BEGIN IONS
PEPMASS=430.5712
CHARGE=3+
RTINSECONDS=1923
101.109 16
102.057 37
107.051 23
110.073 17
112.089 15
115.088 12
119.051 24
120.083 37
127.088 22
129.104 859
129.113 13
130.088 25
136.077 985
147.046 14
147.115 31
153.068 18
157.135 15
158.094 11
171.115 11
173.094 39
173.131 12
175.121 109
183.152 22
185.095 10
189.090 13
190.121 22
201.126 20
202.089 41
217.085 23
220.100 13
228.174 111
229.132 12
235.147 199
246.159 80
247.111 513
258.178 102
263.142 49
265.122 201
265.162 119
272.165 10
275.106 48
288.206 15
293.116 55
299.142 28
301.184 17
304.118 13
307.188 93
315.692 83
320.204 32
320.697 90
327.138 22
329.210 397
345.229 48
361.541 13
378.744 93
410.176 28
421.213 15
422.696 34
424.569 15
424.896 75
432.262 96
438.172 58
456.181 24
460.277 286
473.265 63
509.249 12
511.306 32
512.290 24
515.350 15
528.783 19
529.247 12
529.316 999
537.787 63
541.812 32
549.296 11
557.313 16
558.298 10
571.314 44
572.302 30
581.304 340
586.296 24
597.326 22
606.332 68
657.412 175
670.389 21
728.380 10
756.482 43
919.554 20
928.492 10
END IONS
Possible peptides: {"KSESLDDALRR": 0.90}
Mods: none; Elemental formula: C52H92N18O20; Precursor mass error: +14.1 ppm; Explained intensity: 14%; Bond coverage: 6 of 10; Protein match: Small ribosomal subunit protein bS21 (rpsU, A0AB35G0Y4)
Interpreted peaks: 101.109 [a1], 102.057 [immonium E], 112.089 [immonium R-NH3], 158.094 [y1-NH3], 173.094 [b3++], 175.121 [y1], 258.178 [y4++], 315.692 [y5++], 424.569 [p-H2O+++], 424.896 [p-NH3+++], 473.265 [y8++], 515.350 [y4], 528.783 [y9-H2O++], 537.787 [y9++], 558.298 [b10++], 572.302 [y10-H2O++], 581.304 [y10++], 728.380 [y6-NH3], 928.492 [y8-NH3]

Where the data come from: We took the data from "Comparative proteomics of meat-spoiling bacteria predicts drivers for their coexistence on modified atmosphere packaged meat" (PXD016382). Conditions of this sample: material: bacterial cells; medium: meat simulation medium; time: exponential growth phase. The protease used was trypsin. Precursors were fragmented using HCD; instrument: Q Exactive HF-X.